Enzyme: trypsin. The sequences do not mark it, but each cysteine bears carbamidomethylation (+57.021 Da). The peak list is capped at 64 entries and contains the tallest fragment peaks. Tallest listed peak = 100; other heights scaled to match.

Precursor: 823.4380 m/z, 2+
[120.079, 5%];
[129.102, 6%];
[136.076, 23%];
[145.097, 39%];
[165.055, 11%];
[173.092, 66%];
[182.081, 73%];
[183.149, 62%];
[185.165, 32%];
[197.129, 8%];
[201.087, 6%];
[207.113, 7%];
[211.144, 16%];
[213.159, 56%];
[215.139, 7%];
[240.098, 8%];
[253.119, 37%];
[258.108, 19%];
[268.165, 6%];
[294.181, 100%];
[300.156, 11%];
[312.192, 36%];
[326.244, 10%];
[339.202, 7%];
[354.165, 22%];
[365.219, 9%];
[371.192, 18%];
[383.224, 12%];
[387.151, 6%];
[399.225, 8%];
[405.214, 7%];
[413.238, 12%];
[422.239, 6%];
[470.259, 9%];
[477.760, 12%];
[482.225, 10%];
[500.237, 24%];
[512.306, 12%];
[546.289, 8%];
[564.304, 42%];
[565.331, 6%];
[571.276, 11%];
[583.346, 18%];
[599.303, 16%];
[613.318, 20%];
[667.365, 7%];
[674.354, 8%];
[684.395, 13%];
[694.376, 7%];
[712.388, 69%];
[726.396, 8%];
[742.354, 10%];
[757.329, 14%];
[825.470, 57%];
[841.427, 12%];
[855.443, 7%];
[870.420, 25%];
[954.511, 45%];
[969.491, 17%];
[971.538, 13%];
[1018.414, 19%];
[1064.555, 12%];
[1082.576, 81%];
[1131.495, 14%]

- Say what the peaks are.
  immonium Y = 136.076, internal TA-CO = 145.097, internal TA = 173.092, y(1) = 182.081, internal PI-CO = 183.149, a(2) = 185.165, internal IT-H2O = 197.129, internal EA = 201.087, internal PI = 211.144, b(2) = 213.159, internal IT = 215.139, internal EQ-H2O = 240.098, y(2) = 253.119, internal EQ = 258.108, internal PIT-H2O = 294.181, internal LGE = 300.156, internal PIT = 312.192, b(3) = 326.244, internal QPI = 339.202, y(3) = 354.165, internal IEQ = 371.192, internal GEAE = 387.151, internal LLGE = 413.238, internal EIEQ = 500.237, b(5) = 512.306, y(5)-H2O = 546.289, y(5) = 564.304, b(6)-H2O = 565.331, b(6) = 583.346, y(6)-H2O = 674.354, a(7) = 684.395, b(7)-H2O = 694.376, b(7) = 712.388, b(8) = 825.470, b(9) = 954.511, b(10)-H2O = 1064.555, b(10) = 1082.576

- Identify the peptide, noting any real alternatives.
  VLLGEAEIEQPITAY, very strong

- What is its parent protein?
  Fatty acid synthase subunit beta (SMACR_00840, A0A8S8ZKQ6), residues 1681 to 1695.

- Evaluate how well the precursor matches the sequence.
  The calculated m/z equals 823.4378; accordingly, the error equals +0.2 ppm.